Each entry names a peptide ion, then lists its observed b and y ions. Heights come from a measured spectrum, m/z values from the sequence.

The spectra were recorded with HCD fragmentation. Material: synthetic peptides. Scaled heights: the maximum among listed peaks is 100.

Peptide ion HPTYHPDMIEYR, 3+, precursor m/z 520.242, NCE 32
175.1190: 7 "y1"
235.1190: 31 "b2"
250.1186: 1 "b4 2+"
318.6481: 4 "b5 2+"
338.1823: 38 "y2"
424.6879: 16 "b7 2+"
462.2182: 45 "y7 2+"
467.2249: 15 "y3"
490.2082: 8 "b8 2+"
499.2299: 27 "b4"
530.7477: 13 "y8 2+"
546.7502: 3 "b9 2+"
580.3090: 21 "y4"
611.2715: 3 "b10 2+"
612.2793: 6 "y9 2+"
636.2889: 20 "b5"
662.8032: 8 "y10 2+"
711.3494: 100 "y5"
826.3763: 41 "y6"
923.4291: 90 "y7"
1060.4880: 9 "y8"
1223.5514: 3 "y9"
1324.5990: 1 "y10"

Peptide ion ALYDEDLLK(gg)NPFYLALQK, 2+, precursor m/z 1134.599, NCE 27
147.1128: 3 "y1"
185.1284: 7 "b2"
275.1714: 13 "y2"
348.1918: 5 "b3"
388.2554: 19 "y3"
459.2926: 32 "y4"
463.2187: 8 "b4"
572.3766: 26 "y5"
592.2613: 6 "b5"
668.3746: 1 "y10 2+"
707.2883: 34 "b6"
724.9166: 2 "y11 2+"
735.4399: 20 "y6"
767.3828: 2 "b12 2+"
781.4587: 2 "y12 2+"
820.3723: 43 "b7"
838.9722: 5 "y13 2+"
848.9145: 2 "b13 2+"
882.5084: 5 "y7"
903.4935: 6 "y14 2+"
905.4565: 6 "b14 2+"
933.4564: 29 "b8"
940.9751: 2 "b15 2+"
961.0069: 9 "y15 2+"
979.5612: 87 "y8"
1042.5386: 20 "y16 2+"
1061.5464: 10 "b17 2+"
1093.6040: 100 "y9"
1099.0806: 2 "y17 2+"
1175.5942: 33 "b9"
1289.6372: 20 "b10"
1335.7419: 64 "y10"
1448.8260: 35 "y11"
1533.7584: 4 "b12"
1561.9100: 11 "y12"
1676.9370: 7 "y13"
1696.8217: 5 "b13"
1805.9796: 2 "y14"
1809.9058: 4 "b14"
1880.9429: 3 "b15"
1921.0066: 2 "y15"
1994.0270: 3 "b16"

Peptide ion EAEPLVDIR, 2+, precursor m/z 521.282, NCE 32
175.1190: 9 "y1"
201.0870: 22 "b2"
288.2030: 78 "y2"
308.1949: 2 "y5 2+"
330.1296: 5 "b3"
356.7213: 50 "y6 2+"
403.2299: 33 "y3"
421.2425: 1 "y7 2+"
502.2984: 33 "y4"
615.3824: 21 "y5"
712.4352: 100 "y6"
841.4778: 10 "y7"
912.5149: 1 "y8"

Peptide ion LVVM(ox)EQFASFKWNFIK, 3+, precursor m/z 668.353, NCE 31
147.1128: 36 "y1"
213.1598: 100 "b2"
260.1969: 21 "y2"
261.1577: 4 "y4 2+"
312.2282: 8 "b3"
407.2653: 10 "y3"
418.2449: 4 "y6 2+"
459.2636: 5 "b4"
491.7791: 2 "y7 2+"
521.3082: 15 "y4"
535.2951: 4 "y8 2+"
570.8137: 5 "y9 2+"
644.3478: 10 "y10 2+"
707.3875: 31 "y5"
708.3771: 22 "y11 2+"
716.3647: 7 "b6"
772.8984: 47 "y12 2+"
835.4825: 19 "y6"
846.4161: 59 "y13 2+"
863.4332: 3 "b7"
895.9504: 55 "y14 2+"
934.4703: 3 "b8"
945.4846: 12 "y15 2+"
982.5509: 15 "y7"
1069.5829: 34 "y8"
1140.6200: 30 "y9"
1287.6885: 21 "y10"
1415.7471: 4 "y11"
1544.7897: 10 "y12"